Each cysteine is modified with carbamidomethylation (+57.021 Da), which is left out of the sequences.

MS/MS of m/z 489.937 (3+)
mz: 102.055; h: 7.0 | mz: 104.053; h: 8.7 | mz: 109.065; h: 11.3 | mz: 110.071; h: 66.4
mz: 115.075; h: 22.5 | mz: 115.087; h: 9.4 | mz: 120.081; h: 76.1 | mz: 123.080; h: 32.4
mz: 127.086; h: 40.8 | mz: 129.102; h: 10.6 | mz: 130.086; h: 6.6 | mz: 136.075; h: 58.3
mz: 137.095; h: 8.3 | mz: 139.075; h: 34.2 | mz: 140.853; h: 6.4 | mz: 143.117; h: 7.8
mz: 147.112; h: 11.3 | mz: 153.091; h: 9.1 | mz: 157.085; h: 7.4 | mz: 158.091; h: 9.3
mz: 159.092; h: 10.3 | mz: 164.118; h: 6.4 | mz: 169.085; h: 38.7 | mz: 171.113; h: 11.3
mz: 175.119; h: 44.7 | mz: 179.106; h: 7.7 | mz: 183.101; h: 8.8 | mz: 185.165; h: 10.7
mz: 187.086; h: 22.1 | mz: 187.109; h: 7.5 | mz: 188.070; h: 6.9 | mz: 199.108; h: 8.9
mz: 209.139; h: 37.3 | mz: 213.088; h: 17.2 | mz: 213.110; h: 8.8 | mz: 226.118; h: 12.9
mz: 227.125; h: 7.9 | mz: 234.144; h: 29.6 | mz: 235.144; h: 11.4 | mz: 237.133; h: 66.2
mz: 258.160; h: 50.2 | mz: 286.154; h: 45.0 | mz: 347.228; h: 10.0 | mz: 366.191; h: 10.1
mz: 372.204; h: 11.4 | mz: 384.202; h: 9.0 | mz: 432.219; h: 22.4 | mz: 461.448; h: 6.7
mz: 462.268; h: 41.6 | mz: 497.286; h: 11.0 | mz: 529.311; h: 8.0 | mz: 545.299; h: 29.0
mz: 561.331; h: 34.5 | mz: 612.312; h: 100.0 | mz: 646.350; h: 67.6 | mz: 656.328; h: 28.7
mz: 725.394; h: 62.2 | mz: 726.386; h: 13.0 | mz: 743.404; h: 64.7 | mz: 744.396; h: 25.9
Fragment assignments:
mz,ion
175.119,y1+ +R
432.219,y3+ +QE
545.299,y4+ +L
646.350,y5+ +T
743.404,y6+ +P
372.204,y6++
237.133,b2+ +HV
384.202,b3+ +F
497.286,b4+ +I
612.312,b5+ +D
725.394,b6+ +L
158.091,y1-NH3+
366.191,b3-H2O+
209.139,a2+
171.113,int PT-CO
199.108,int PT
102.055,imm. E
110.071,imm. H
120.081,imm. F
Proposed peptides:
  HVFIDLPTLQER	0.99
PTMs: none
Calculated mass: 1466.7882 Da
Backbone bonds with an ion: 9 of 11
Protein's organism: Mus musculus
Neutral mass: 1466.789 Da
Stretches of unproven order: H1-V2, Q10-E11

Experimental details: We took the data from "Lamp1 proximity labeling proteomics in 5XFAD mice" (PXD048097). Material from Mus musculus was analysed. Protease for the digest: trypsin. Note that the data were acquired on Q Exactive with HCD fragmentation.